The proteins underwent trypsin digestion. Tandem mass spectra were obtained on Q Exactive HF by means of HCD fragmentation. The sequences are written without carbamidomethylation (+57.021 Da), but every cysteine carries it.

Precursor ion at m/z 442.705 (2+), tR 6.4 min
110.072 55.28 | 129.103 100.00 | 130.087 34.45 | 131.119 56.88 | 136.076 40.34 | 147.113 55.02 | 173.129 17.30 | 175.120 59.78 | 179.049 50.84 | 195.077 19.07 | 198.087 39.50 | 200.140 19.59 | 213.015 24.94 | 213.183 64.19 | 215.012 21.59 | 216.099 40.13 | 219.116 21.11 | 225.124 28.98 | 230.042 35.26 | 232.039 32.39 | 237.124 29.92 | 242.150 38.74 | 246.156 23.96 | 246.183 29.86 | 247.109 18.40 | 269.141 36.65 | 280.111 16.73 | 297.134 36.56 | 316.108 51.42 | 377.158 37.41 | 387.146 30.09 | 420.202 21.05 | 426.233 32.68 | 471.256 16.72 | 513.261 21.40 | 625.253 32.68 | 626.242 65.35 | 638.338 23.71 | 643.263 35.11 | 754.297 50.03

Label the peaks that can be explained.
- 110.072: Imm-H
- 179.049: y1
- 225.124: b2-NH3
- 242.150: b2
- 316.108: y2
- 387.146: y3
- 626.242: y5-NH3
- 643.263: y5
- 754.297: y6-NH3

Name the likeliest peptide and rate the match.
LQQQAHC (98%)

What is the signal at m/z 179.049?
Peak m/z 179.049 -> y1: the last residue (C), charge 1+.

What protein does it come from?
Proline-, glutamic acid- and leucine-rich protein 1 (pelp1, A0AA52KV99), residues 523 to 529.

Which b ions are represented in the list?
b2.